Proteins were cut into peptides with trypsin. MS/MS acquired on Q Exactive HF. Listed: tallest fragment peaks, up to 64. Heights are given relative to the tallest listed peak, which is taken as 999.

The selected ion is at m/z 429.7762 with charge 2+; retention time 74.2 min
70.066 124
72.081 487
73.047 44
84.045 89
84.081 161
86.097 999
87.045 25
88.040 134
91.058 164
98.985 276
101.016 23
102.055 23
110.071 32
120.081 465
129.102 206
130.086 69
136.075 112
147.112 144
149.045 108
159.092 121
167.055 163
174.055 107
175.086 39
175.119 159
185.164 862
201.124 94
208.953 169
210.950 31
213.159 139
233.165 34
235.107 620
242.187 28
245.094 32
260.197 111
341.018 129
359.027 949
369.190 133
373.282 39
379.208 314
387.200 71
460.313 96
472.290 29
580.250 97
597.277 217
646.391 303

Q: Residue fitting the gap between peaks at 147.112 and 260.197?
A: The difference is 113.085, which corresponds to leucine or isoleucine (L/I), residue mass 113.084.

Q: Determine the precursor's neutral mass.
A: 857.538 Da, from (m/z − 1.00728) × 2.

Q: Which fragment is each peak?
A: 147.112 [y1]; 260.197 [y2]; 373.282 [y3]; 460.313 [y4]; 646.391 [y5]; 213.159 [b2]; 129.102 [y1-H2O]; 130.086 [y1-NH3]; 242.187 [y2-H2O]; 185.164 [a2]; 369.190 [int WSL-H2O]; 387.200 [int WSL]; 72.081 [imm V]; 84.081 [imm K-NH3]; 86.097 [imm L/I]; 159.092 [imm W]

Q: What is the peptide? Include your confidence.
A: LVWSLLK (99%)

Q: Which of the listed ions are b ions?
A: b2.

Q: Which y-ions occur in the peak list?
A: y1, y2, y3, y4 and y5.

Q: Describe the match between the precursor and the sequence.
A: Compared with the calculated m/z (429.7760), the error amounts to +0.4 ppm.

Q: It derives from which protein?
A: Armadillo repeat-containing protein gudu (A0A7M7TB19), residues 514 to 520.